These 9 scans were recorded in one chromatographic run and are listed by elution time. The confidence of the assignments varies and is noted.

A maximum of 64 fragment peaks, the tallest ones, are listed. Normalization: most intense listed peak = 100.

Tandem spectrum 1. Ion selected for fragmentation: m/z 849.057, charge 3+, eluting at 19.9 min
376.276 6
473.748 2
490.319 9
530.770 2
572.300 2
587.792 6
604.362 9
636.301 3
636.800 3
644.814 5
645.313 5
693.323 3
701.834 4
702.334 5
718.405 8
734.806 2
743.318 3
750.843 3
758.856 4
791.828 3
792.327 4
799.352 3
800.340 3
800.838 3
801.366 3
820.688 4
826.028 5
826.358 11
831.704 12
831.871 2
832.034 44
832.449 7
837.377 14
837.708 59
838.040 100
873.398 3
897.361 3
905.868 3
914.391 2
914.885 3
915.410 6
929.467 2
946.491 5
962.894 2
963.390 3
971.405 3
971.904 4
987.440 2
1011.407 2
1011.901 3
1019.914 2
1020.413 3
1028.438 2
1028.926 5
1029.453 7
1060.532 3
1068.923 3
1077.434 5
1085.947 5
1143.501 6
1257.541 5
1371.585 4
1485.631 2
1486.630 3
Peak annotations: no ion series assigned
Hits: no peptide assigned

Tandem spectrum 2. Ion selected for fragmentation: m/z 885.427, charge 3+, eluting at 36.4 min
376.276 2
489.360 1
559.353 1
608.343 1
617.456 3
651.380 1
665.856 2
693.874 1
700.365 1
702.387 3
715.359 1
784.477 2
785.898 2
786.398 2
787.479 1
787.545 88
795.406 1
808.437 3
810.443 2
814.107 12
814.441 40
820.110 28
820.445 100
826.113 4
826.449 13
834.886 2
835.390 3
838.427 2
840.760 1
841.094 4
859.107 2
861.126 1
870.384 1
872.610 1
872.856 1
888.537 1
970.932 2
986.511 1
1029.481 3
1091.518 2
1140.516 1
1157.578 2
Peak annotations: no ion series assigned
Hits: unassigned

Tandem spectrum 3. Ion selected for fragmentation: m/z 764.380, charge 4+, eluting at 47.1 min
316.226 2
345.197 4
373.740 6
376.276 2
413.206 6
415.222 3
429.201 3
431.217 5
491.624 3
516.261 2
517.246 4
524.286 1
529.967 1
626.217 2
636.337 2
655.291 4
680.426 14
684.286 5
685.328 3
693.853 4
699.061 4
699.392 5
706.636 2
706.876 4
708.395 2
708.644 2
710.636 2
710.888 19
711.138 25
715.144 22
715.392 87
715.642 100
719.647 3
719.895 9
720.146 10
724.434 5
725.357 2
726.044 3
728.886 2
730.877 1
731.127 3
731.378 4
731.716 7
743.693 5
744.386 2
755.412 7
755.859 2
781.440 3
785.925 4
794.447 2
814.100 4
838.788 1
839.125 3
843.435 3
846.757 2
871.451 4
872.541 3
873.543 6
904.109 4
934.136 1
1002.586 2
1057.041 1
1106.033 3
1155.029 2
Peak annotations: no ion series assigned
Hits: no confident match

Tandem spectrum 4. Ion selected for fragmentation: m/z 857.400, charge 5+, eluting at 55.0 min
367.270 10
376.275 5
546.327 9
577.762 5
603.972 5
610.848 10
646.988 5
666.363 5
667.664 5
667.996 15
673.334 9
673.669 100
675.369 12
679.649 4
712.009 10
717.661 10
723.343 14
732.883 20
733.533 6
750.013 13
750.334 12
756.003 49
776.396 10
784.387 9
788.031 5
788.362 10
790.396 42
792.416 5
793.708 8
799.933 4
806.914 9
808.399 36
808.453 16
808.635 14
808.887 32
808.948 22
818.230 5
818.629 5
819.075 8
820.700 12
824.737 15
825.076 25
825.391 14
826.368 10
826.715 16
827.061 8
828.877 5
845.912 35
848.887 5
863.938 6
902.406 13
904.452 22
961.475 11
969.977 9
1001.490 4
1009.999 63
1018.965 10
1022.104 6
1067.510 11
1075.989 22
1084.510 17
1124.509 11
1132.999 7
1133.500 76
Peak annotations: no ion series assigned
Hits: unassigned

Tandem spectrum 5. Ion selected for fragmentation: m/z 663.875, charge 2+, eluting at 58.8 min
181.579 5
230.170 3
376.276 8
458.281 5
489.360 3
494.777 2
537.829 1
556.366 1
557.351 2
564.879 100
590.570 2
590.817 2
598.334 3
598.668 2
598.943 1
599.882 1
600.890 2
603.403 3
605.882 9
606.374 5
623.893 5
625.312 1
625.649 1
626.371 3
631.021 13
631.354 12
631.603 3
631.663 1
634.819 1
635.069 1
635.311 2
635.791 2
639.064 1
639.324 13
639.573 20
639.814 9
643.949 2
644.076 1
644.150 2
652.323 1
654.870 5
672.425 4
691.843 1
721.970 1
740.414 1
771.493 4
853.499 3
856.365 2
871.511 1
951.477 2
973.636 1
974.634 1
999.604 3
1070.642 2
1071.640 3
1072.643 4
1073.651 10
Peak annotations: 376.276 -> y1; 654.870 -> parent-H2O²⁺; 672.425 -> y4-H3PO4; 603.403 -> y3; 626.371 -> b4-H3PO4; 489.360 -> y2; 853.499 -> b6-H3PO4; 230.170 -> whole tag; 557.351 -> b3; 951.477 -> b6; 740.414 -> b5-H3PO4
Hits: {"[+229.1629]-VDIS[+79.9663]NLK[+229.1629]": "55%", "[+229.1629]-VDLS[+79.9663]NLK[+229.1629]": "5%", "another sequence or form": "40%"}
Leucine and isoleucine cannot be told apart here.

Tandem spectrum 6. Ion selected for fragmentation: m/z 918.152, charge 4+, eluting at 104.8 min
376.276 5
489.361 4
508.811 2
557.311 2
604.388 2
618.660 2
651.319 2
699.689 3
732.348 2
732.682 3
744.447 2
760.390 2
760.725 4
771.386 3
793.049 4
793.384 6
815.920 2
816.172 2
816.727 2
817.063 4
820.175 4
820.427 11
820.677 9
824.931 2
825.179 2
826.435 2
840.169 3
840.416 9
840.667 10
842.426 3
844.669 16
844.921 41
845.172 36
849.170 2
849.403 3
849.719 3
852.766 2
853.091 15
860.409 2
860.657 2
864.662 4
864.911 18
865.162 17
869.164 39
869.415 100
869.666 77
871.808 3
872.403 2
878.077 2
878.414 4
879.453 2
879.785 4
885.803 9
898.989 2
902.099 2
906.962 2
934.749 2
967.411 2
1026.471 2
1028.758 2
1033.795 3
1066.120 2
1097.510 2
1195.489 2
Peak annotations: no ion series assigned
Hits: no reliable match

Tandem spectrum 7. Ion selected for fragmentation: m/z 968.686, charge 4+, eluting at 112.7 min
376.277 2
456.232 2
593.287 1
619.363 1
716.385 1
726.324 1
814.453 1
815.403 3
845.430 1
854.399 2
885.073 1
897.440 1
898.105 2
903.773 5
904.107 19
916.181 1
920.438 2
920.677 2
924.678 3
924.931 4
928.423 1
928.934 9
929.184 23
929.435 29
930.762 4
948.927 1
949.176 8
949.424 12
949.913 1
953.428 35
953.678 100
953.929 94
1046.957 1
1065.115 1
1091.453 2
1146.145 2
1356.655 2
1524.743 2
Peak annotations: no ion series assigned
Hits: unknown

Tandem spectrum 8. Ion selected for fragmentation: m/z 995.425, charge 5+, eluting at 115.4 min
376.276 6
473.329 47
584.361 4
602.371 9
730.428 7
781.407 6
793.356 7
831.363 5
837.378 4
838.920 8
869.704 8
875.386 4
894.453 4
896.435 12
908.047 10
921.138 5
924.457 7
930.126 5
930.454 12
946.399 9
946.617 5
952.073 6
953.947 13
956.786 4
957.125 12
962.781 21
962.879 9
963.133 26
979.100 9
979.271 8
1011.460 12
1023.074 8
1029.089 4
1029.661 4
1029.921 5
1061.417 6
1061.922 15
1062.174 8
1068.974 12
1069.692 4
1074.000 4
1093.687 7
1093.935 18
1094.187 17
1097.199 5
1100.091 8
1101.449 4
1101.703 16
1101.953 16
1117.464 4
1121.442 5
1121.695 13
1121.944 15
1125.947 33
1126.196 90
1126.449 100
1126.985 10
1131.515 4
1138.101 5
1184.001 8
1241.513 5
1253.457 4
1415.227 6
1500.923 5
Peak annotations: no ion series assigned
Hits: not identified

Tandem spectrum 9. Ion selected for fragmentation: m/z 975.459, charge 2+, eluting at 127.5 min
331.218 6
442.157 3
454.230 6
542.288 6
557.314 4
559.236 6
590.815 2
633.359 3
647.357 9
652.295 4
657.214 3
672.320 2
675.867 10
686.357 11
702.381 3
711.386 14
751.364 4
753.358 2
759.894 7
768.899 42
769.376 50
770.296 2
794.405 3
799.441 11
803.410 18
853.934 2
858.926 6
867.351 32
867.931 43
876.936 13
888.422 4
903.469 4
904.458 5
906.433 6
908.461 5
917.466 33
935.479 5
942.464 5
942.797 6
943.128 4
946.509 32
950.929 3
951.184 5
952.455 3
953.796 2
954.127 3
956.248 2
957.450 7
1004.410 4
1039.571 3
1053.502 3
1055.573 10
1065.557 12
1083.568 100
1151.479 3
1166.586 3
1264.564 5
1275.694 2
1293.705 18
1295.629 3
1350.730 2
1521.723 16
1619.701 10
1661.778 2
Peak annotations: no ion series assigned
Hits: no confident match

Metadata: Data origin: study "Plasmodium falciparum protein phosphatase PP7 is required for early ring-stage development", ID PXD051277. In terms of species, the sample is from Plasmodium falciparum 3D7. Sample conditions: strain: 3D7 DiCre PP7-HA:loxP; material: schizonts (saponin-lysed parasite pellet); medium: RPMI 1640 with Albumax II in human erythrocytes; extract: SMOAC phosphopeptide enrichment, basic reversed-phase fractionation; tmt channels: vehicle (DMSO) vs rapamycin-induced PP7 disruption, 5 each; fraction: fraction 4. The digestion used trypsin. Fragment spectra were generated by CID and measured on Orbitrap Eclipse.